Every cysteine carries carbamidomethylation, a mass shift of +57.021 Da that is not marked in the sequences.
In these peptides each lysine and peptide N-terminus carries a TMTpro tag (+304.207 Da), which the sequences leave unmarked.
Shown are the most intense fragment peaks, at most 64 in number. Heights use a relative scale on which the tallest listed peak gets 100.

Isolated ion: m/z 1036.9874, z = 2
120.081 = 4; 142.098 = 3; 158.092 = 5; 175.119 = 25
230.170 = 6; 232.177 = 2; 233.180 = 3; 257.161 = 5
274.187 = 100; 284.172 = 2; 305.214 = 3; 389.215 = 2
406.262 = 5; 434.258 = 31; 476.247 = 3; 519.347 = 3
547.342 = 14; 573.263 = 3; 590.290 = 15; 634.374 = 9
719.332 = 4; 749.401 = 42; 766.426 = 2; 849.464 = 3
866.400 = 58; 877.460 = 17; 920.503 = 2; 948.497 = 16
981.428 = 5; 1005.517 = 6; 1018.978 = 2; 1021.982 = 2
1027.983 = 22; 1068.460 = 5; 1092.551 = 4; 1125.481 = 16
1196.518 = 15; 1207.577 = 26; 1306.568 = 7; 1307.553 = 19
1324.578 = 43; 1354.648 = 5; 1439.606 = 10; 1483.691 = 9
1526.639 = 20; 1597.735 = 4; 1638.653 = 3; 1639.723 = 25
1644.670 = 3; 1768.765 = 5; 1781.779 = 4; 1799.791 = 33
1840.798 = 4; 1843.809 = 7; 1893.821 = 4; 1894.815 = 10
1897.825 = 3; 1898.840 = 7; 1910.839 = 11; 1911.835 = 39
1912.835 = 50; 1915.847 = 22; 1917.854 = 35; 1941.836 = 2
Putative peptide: ELSDQAGSDFENSDVR 0.99
Bond coverage: 15 of 15
Annotated peaks:
y1 +R	175.119
y2 +V	274.187
y3 +D	389.215
y4 +S	476.247
y5 +N	590.290
y6 +E	719.332
y7 +F	866.400
y8 +D	981.428
y9 +S	1068.460
y10 +G	1125.481
y11 +A	1196.518
y12 +Q	1324.578
y13 +D	1439.606
y14 +S	1526.639
y15 +L	1639.723
b1 +E	434.258
b2 +L	547.342
b3 +S	634.374
b4 +D	749.401
b5 +Q	877.460
b6 +A	948.497
b7 +G	1005.517
b8 +S	1092.551
b9 +D	1207.577
b10 +F	1354.648
b11 +E	1483.691
b12 +N	1597.735
b14 +SD	1799.791
y1-NH3	158.092
y2-NH3	257.161
y5-NH3	573.263
y12-H2O	1306.568
y12-NH3	1307.553
b14-H2O	1781.779
a1	406.262
a2	519.347
a5	849.464
a6	920.503
p-H2O++	1027.983
imm. F	120.081
intact tag	305.214

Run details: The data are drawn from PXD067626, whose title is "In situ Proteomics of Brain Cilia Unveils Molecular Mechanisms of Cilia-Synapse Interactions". The sample derives from Mus musculus. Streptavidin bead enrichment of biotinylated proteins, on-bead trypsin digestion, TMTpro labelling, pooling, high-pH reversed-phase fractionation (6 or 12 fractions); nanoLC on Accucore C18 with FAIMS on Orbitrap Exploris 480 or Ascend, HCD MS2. The proteins had been digested by trypsin. Fragmentation used: HCD.